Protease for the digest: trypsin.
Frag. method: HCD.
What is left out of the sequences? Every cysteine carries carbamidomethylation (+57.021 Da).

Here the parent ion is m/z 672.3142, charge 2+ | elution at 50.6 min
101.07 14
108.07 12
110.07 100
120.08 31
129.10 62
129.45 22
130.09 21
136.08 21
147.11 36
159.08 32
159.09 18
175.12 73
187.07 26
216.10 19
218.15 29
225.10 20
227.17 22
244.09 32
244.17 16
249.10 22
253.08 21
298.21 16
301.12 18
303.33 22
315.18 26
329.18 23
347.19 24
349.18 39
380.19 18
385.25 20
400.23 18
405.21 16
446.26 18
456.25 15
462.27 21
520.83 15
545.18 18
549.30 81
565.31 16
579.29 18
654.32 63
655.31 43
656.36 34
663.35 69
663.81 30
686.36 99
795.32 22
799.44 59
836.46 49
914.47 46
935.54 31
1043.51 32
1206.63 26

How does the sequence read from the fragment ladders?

For the precursor at m/z 672.3142 in charge state 2+, the neutral mass is 1342.614 Da.

y ions, from the C-terminus, starting at water plus a proton (19.018):
y1 175.12: +156.10 = R
y3 349.18: +174.06 = a mass that would fit S + S
y4 462.27: +113.09 = L/I
y5 549.30: +87.03 = S
y6 686.36: +137.06 = H
y7 799.44: +113.08 = L/I
y8 914.47: +115.03 = D
y9 1043.51: +129.04 = E
Last y -> MH+ (whole peptide): 300.11 = a mass that would fit H + Y, or N + W

The b series goes from the N-terminus, and its starting value is a proton (1.007):
b? 187.07: +186.06 = a mass that would fit W, or A + D, or E + G
b? 301.12: +114.05 = N
b? 545.18: +244.06 = a mass that would fit D + E
b? 795.32: +250.14 = a mass that would fit H + L/I

Reading, N- to C-terminus: {186.06}NEDLHSL{174.06}R (unresolved stretches are given as masses). L = Leu or Ile.

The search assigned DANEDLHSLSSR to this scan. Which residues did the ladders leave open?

186.06: DA, 186.064 by calculation
174.06: SS, 174.064 by calculation
Whole peptide: calculated 1342.611 Da, measured 1342.614.

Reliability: confident, 99%
Explained peaks: 110.07: H immonium; 159.08: a2; 175.12: y1; 187.07: b2; 216.10: int(NE-CO); 225.10: int(HS); 244.09: int(NE); 301.12: b3; 349.18: y3; 400.23: y7²⁺; 462.27: y4; 545.18: b5; 549.30: y5; 579.29: y10²⁺; 663.81: prec-NH3²⁺; 686.36: y6; 795.32: b7; 799.44: y7; 914.47: y8; 1043.51: y9